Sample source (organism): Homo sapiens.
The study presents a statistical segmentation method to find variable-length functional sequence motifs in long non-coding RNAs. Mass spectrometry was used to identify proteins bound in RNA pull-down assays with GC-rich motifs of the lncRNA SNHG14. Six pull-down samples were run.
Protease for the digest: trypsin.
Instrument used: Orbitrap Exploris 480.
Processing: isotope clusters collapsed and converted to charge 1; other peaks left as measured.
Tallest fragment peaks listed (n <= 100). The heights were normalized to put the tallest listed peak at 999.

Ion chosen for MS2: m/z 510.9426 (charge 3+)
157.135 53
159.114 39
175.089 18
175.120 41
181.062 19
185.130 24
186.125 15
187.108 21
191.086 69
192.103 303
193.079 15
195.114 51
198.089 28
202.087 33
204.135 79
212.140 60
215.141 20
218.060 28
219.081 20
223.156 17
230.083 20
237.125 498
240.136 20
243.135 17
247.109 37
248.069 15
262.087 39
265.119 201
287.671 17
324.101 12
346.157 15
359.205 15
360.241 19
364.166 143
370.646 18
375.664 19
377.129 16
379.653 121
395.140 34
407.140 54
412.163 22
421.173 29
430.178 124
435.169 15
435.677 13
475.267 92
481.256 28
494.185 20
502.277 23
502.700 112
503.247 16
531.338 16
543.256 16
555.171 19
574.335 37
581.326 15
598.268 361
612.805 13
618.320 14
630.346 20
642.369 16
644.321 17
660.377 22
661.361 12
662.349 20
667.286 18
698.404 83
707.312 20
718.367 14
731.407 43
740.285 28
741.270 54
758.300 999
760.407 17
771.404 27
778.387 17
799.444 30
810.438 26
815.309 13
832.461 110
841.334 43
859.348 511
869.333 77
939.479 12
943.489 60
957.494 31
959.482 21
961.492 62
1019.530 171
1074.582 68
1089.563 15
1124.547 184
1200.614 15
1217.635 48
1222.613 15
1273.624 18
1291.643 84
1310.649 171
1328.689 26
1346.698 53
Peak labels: none made
Plausible peptides: unassigned
Measured neutral mass: 1529.806 Da